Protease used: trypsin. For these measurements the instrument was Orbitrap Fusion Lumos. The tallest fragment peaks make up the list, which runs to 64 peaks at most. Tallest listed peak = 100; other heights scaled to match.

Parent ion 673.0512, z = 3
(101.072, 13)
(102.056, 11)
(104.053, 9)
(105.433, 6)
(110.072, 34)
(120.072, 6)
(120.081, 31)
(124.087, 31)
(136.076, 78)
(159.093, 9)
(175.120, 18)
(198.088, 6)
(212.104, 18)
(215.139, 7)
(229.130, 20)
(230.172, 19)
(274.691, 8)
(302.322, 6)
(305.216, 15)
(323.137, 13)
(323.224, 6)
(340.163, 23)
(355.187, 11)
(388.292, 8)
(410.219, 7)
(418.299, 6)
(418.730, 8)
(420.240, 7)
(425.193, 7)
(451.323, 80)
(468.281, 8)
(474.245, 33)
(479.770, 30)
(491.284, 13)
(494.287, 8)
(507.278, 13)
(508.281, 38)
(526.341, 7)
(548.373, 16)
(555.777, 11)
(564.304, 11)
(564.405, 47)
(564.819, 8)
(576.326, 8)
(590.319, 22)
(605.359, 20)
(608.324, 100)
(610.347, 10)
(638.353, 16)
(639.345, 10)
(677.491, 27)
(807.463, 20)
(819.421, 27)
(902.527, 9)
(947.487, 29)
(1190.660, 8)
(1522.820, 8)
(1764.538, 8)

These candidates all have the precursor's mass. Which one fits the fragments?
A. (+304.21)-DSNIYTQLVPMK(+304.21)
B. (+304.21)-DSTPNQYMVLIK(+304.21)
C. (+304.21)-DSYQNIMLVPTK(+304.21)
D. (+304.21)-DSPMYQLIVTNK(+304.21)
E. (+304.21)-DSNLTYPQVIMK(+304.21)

It is B, (+304.21)-DSTPNQYMVLIK(+304.21). Ion matches (b and y): 3 for A, 8 for B, 3 for C, 3 for D and 3 for E.

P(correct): 99%
Peak identities:
101.07 Imm-Q
104.05 Imm-M
136.08 Imm-Y
212.10 PN internal
305.22 cleaved tag
340.16 PNQ internal
420.24 b1
451.32 y1
507.28 b2
564.41 y2
590.32 b3-18
608.32 b3
677.49 y3
819.42 b5
947.49 b6